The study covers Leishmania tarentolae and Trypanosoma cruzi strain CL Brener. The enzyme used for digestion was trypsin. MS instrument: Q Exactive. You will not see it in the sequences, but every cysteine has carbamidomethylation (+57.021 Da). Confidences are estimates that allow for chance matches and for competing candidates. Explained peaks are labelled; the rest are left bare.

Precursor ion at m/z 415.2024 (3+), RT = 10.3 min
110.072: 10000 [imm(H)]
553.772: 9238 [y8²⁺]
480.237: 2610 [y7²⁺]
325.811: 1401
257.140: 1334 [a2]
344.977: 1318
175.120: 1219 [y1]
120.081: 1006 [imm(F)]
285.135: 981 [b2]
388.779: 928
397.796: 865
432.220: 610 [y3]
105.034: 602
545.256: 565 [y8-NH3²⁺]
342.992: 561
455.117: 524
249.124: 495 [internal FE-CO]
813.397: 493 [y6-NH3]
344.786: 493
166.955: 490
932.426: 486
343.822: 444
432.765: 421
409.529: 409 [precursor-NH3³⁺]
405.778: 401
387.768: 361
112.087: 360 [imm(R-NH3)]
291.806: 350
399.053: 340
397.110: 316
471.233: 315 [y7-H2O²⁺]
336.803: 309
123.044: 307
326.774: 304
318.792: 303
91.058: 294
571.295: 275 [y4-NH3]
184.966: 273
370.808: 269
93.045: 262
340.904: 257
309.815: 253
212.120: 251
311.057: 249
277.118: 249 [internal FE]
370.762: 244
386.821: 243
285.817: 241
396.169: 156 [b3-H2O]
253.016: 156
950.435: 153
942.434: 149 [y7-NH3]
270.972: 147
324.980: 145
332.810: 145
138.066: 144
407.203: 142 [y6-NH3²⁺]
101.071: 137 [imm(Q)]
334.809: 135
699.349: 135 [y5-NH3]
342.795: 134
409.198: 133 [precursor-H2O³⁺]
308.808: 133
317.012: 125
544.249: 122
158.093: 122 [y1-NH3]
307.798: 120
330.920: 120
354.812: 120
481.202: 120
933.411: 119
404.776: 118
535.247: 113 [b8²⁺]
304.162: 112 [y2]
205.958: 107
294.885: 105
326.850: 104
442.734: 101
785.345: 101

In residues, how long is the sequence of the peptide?
Number of residues: 9.

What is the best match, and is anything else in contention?
* HFENQRQER 99%

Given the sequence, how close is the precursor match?
By calculation the m/z is 415.2024, which means an error of 0.0 ppm.

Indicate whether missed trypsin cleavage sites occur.
1, on the C-terminal side of R6.

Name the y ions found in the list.
y1, y2, y3, y7 and y8.